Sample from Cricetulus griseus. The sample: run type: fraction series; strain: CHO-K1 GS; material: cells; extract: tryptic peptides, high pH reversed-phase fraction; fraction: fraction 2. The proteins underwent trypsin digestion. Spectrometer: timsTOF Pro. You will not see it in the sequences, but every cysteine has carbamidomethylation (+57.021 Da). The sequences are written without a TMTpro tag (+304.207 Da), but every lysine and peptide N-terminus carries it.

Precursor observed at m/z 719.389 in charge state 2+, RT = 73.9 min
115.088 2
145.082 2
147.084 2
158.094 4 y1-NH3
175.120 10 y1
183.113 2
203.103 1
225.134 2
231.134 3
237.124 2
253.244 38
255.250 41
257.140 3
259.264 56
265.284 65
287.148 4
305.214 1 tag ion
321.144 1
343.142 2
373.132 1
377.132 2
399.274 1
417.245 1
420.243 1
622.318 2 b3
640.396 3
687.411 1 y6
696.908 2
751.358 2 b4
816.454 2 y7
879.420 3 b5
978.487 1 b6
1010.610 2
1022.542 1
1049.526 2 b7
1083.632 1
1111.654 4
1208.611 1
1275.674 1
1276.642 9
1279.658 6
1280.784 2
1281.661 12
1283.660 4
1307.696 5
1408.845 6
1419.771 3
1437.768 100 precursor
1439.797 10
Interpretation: GMEEQVAITR
Match confidence: fairly confident
Formula: C54[13C]7H105N15[15N]2O20S
Share of listed intensity explained: 30%
Precursor neutral mass: 1436.763 Da
Residues whose order the peaks leave open: G1-E3, I8-T9